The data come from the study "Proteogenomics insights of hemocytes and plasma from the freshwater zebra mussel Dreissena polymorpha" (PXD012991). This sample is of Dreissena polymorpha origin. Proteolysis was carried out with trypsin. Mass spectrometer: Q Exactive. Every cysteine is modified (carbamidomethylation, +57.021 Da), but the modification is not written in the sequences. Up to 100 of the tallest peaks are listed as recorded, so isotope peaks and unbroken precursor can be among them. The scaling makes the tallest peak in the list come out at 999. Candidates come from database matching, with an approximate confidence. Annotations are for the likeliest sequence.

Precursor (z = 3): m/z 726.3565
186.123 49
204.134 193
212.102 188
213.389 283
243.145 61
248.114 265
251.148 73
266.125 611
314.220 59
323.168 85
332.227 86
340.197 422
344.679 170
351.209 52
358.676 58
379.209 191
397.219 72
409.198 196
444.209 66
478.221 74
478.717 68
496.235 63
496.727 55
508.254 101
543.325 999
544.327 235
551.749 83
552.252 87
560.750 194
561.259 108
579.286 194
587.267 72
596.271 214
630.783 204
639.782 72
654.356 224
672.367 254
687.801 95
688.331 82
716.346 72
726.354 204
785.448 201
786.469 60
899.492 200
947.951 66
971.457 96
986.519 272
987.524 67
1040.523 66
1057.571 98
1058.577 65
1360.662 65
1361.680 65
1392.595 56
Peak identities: 204.13 y2 +GK | 332.23 y3 +K | 543.33 y5 +PN | 672.37 y6 +E | 785.45 y7 +L | 899.49 y8 +N | 986.52 y9 +S | 1057.57 y10 +A | 1360.66 y13 +SSE | 266.13 b3 +GAH | 379.21 b4 +I | 508.25 b5 +E | 579.29 b6 +A | 716.35 b7 +H | 358.68 b7²⁺ | 409.20 b8²⁺ +T | 496.24 b10²⁺ +SS | 560.75 b11²⁺ +E | 596.27 b12²⁺ +A | 639.78 b13²⁺ +S | 1392.60 b14 +N | 186.12 y2-H2O | 314.22 y3-H2O | 654.36 y6-H2O | 1040.52 y10-NH3 | 947.95 y18-NH3²⁺ | 248.11 b3-H2O | 551.75 b11-H2O²⁺ | 587.27 b12-H2O²⁺ | 630.78 b13-H2O²⁺ | 687.80 b14-H2O²⁺ | 726.35 precursor³⁺ | 212.10 int PN | 243.15 int NK | 251.15 int HI | 340.20 int PNK | 397.22 int PNKG | 444.21 int SNLE | 544.33 y5 iso1 | 552.25 b11-H2O²⁺ iso1 | 987.52 y9 iso1 | 1058.58 y10 iso1
Suggested sequence: GAHIEAHTSSEASNLEPNKGK
How sure: firm
Molecular formula: C90H145N29O34 | Theoretical neutral mass: 2176.0509 Da | Bond coverage: 15 of 20 | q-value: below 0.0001 | Stretches of unproven order: G1-H3, P17-N18, G20-K21